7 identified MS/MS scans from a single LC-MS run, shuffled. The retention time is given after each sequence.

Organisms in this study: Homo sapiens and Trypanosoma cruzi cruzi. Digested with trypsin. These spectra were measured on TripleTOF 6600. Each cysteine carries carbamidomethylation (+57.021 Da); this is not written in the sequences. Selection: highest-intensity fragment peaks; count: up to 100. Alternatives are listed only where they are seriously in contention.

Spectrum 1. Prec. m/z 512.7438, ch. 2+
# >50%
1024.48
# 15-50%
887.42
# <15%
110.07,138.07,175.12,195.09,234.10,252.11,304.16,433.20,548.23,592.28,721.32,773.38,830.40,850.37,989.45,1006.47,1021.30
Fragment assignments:
110.07	H immonium
175.12	y1
195.09	b2
234.10	b3-H2O
252.11	b3
304.16	y2
433.20	y3
548.23	y4
592.28	b6
721.32	b7
773.38	y6
830.40	y7
850.37	b8
887.42	y8
1024.48	precursor
Rank 1: HGGPKDEER
Conf.: near certain
RT (min): 20.5

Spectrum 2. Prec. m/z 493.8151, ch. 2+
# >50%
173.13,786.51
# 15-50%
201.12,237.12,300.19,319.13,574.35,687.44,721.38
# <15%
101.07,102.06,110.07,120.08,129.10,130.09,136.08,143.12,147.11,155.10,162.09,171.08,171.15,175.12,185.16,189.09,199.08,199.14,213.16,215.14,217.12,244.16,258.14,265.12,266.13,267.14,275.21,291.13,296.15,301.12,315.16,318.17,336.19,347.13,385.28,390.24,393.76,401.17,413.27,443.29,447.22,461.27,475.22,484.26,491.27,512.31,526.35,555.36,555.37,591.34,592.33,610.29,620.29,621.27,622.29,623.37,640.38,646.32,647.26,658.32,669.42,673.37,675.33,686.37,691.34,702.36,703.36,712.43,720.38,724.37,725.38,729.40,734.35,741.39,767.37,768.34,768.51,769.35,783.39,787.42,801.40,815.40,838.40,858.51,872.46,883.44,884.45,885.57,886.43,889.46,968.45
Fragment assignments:
129.10	y1-H2O
130.09	y1-NH3
147.11	y1
173.13	a2
201.12	b2
275.21	y2
300.19	b3
390.24	y3
393.76	y7++
443.29	y8++
461.27	y4
526.35	b5
574.35	y5
669.42	y6-H2O
687.44	y6
712.43	b7
768.51	y7-H2O
786.51	y7
885.57	y8
Rank 1: TVVLLADKK
Conf.: near certain
RT (min): 12.0

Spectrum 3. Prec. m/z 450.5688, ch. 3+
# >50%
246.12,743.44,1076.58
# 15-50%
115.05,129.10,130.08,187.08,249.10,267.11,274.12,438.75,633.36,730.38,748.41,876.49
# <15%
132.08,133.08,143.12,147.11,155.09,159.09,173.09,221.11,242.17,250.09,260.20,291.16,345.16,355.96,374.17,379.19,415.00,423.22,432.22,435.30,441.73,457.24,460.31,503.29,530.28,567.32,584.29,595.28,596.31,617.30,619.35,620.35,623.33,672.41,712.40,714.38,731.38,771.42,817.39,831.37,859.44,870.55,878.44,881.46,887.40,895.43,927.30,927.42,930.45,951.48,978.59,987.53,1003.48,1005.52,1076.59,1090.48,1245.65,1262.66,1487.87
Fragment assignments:
129.10	y1-H2O
147.11	y1
159.09	W immonium
246.12	a2
260.20	y2
274.12	b2
345.16	b3
438.75	y7++
457.24	int(AEKQ)
460.31	y4
530.28	y9-NH3++
584.29	b5-H2O
620.35	y5
623.33	y10-NH3++
730.38	y6-H2O
731.38	y6-NH3
748.41	y6
876.49	y7
987.53	y8-H2O
1076.58	y9
1090.48	b9
1245.65	y10-NH3
1262.66	y10
Rank 1: SWAEKQCSILK
Conf.: near certain
RT (min): 19.1

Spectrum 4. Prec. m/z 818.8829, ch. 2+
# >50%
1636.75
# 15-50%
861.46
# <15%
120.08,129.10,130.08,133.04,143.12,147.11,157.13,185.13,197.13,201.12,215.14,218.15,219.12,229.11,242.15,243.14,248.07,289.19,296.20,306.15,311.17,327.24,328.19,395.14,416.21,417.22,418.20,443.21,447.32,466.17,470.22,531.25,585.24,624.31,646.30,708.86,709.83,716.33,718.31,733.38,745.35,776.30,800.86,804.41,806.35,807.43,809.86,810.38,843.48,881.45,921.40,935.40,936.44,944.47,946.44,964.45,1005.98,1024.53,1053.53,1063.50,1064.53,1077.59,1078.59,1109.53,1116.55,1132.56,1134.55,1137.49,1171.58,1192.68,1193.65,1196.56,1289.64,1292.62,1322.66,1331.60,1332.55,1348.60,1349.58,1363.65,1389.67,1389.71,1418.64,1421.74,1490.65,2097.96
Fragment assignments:
120.08	F immonium
130.08	y1-NH3
147.11	y1
201.12	y2-NH3
218.15	y2
289.19	y3
466.17	b4
709.83	y12++
745.35	y13++
776.30	b6
809.86	precursor-H2O++
810.38	precursor-NH3++
861.46	y8
1024.53	y9
1171.58	y10
1331.60	y11
1348.60	b11
1418.64	y12
1490.65	b13
1636.75	precursor
Rank 1: FASCFYGPFRDAAK
Conf.: near certain
RT (min): 22.2

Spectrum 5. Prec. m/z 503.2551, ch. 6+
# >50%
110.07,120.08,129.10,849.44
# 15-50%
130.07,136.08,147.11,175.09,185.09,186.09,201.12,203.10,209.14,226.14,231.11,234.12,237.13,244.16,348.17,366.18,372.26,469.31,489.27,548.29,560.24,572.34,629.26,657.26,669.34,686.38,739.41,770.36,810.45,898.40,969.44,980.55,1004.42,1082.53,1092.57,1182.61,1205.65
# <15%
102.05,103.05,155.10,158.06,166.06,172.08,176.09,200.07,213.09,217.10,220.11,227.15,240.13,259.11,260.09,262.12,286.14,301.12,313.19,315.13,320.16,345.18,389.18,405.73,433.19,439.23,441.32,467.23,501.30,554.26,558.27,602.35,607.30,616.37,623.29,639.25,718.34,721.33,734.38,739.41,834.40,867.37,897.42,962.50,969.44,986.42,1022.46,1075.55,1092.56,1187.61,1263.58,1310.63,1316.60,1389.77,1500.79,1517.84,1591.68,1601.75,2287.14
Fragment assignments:
110.07	H immonium
120.08	F immonium
129.10	y1-H2O
136.08	Y immonium
147.11	y1
234.12	a2
244.16	y2
262.12	b2
313.19	int(IQA)
315.13	int(NAE)
348.17	int(EVH-H2O)
366.18	int(EVH)
372.26	y3
489.27	y8++
501.30	y4
572.34	y5
657.26	int(PDYGSH)
669.34	y6-NH3
686.38	y6
849.44	y7
1075.55	y9-NH3
1092.57	y9
1205.65	y10
1389.77	y12
1500.79	y13-NH3
1517.84	y13
2287.14	y20
Rank 1: NFTEVHPDYGSHIQALLDKYNAEKPK
Conf.: near certain
RT (min): 38.2

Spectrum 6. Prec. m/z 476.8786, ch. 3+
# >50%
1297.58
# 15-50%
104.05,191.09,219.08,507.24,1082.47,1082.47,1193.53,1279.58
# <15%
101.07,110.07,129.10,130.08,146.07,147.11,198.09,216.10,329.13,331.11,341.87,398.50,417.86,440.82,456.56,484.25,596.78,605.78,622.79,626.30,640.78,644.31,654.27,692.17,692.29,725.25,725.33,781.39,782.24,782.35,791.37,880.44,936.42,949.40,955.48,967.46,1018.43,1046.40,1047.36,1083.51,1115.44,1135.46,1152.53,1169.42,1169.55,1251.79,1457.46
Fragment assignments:
101.07	Q immonium
104.05	M immonium
110.07	H immonium
129.10	y1-H2O
147.11	y1
191.09	a2
198.09	int(SQ-H2O)
216.10	int(SQ)
219.08	b2
329.13	b3-H2O
507.24	y5
596.78	y11-H2O++
605.78	y11++
626.30	y6-H2O
640.78	y12-NH3++
644.31	y6
880.44	y8
967.46	y9
1082.47	y10
1193.53	y11-NH3
1279.58	y12-H2O
1297.58	y12
Rank 1: MSQDSVHHTSGDK
Conf.: near certain
RT (min): 5.2

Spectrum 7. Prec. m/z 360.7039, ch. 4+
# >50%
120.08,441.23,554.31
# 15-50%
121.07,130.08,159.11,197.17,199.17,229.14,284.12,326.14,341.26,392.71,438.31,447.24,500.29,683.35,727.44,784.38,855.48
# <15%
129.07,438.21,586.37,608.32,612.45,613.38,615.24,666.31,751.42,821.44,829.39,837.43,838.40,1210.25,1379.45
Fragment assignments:
120.08	F immonium
341.26	b3
392.71	y6++
438.31	b4
441.23	y3
500.29	b9++
554.31	y4
666.31	y5-NH3
683.35	y5
784.38	y6
837.43	y7-H2O
838.40	y7-NH3
Rank 1: KLVPFATELHER
Conf.: near certain
RT (min): 34.2